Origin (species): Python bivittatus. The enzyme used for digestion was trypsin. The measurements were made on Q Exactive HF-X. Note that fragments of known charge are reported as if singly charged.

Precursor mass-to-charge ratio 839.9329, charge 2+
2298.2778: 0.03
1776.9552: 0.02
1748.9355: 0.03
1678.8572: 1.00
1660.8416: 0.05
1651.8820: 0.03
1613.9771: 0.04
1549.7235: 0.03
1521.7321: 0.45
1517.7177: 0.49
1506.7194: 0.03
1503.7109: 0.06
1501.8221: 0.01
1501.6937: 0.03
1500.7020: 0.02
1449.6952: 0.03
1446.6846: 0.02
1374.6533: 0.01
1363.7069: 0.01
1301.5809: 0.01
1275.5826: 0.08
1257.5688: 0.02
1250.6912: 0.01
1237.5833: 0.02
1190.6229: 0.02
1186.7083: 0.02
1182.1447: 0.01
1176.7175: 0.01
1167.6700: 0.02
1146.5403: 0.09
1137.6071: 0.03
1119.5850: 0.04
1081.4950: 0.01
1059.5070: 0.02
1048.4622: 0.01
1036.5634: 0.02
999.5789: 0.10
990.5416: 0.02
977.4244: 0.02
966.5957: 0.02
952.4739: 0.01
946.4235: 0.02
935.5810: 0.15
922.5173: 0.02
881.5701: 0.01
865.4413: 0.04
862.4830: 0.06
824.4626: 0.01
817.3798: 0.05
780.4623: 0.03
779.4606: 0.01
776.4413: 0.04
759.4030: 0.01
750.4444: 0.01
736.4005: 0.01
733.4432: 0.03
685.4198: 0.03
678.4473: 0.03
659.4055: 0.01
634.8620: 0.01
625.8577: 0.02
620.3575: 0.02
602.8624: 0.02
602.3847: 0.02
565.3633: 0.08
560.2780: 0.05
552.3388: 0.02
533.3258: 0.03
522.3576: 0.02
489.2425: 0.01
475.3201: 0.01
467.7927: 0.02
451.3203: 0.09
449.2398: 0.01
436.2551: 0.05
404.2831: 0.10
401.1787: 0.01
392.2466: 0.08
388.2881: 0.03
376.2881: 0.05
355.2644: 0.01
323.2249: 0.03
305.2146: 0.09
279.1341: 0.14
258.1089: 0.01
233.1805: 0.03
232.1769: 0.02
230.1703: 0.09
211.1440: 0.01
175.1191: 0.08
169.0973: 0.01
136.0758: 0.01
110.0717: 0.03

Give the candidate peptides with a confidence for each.
[+304.2071]-VESLEQEAANER (firm)

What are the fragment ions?
1678.8572 (precursor), 404.2831 (b1), 1146.5403 (y10), 305.2146 (tag ion), 1275.5826 (y11), 175.1191 (y1), 862.4830 (b5), 817.3798 (y7), 560.2780 (y5), 376.2881 (a1), 1119.5850 (b7), 533.3258 (b2), 733.4432 (b4), 620.3575 (b3), 1257.5688 (y11-H2O), 1190.6229 (b8), 990.5416 (b6), 1059.5070 (y9), 946.4235 (y8), 401.1787 (y3-NH3), 489.2425 (y4)